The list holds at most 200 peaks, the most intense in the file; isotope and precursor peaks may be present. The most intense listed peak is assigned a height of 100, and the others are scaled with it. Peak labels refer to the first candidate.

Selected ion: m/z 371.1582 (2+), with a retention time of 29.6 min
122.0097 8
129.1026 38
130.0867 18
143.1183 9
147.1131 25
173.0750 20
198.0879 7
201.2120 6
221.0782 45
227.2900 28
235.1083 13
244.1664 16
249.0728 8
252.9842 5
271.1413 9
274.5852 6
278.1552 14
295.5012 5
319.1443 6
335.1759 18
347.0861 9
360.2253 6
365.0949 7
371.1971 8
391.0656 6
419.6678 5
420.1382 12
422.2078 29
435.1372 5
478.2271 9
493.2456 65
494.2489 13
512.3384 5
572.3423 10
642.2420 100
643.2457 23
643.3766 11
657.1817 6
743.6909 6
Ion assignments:
* 129.1026 = y1-H2O
* 130.0867 = y1-NH3
* 147.1131 = y1
* 221.0782 = a2
* 249.0728 = b2
* 278.1552 = y2
* 335.1759 = y3
* 365.0949 = int. C(+45.99)ASG
* 422.2078 = y4
* 493.2456 = y5
* 494.2489 = y5 isotope
* 642.2420 = y6
* 643.2457 = y6 isotope
Candidate: VC(+45.99)ASGMK
Conf.: 0.99
Other contenders: none close
Modifications: methylthio (MMTS) blocking on C2
Molecular formula: C28H52N8O9S3
Calculated mass: 740.3019 Da
Error: -0.1 ppm
Backbone bonds with an ion: 6 of 6
Precursor neutral mass: 740.302 Da
Residues the ladder does not order: none

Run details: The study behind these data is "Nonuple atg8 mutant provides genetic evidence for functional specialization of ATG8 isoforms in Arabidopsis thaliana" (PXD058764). Taxon: Arabidopsis thaliana. Sample conditions: strain: Col-0; material: seedlings, 7-day-old; extract: streptavidin pull-down of biotinylated proteins, on-bead trypsin digest. Digestion: trypsin. Recorded with HCD fragmentation (instrument: Orbitrap Exploris 480).